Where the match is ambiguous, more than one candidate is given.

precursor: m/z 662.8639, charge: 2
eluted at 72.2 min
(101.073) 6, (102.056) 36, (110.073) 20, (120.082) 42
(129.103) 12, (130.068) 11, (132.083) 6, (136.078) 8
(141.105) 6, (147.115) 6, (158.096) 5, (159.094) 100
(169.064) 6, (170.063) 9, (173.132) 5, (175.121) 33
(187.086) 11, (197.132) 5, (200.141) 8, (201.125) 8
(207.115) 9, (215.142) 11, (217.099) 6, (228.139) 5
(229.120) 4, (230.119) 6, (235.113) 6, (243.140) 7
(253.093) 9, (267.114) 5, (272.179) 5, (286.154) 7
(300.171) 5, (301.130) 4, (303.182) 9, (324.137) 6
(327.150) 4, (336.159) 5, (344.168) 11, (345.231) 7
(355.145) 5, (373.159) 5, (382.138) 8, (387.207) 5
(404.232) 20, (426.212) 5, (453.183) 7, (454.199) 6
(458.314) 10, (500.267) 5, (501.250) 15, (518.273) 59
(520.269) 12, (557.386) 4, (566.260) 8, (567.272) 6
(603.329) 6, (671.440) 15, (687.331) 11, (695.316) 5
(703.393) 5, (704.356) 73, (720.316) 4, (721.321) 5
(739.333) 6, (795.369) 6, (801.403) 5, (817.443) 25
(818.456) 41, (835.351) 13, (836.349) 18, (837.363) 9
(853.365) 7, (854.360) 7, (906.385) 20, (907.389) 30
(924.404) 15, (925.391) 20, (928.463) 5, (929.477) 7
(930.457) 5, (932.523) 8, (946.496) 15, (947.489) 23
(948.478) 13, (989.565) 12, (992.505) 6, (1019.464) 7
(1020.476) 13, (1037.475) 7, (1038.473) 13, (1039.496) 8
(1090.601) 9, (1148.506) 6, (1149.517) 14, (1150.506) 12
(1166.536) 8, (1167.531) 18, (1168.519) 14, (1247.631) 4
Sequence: FSTGNFNVLAVR - 0.90
Bond coverage: 8 of 11; From protein: Translocating chain-associated membrane protein 1 (TRAM1, Q15629); Residues: 286-297; Species: Homo sapiens; Residues whose order the peaks leave open: F1-S2, N5-F6, A10-V11
Assignments: {"immonium F": 120.082, "y1": 175.121, "y6": 671.440, "y9": 989.565, "y4": 458.314, "a2": 207.115, "y10": 1090.601, "y8": 932.523, "y3": 345.231, "b2-H2O": 217.099, "b2": 235.113, "b3": 336.159, "y1-NH3": 158.096, "y5": 557.386}

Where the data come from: Taxonomy: Homo sapiens. Conditions of this sample: strain: HK-2; material: cells. The peptides result from digestion with trypsin. Which instrument and fragmentation? Q Exactive and HCD.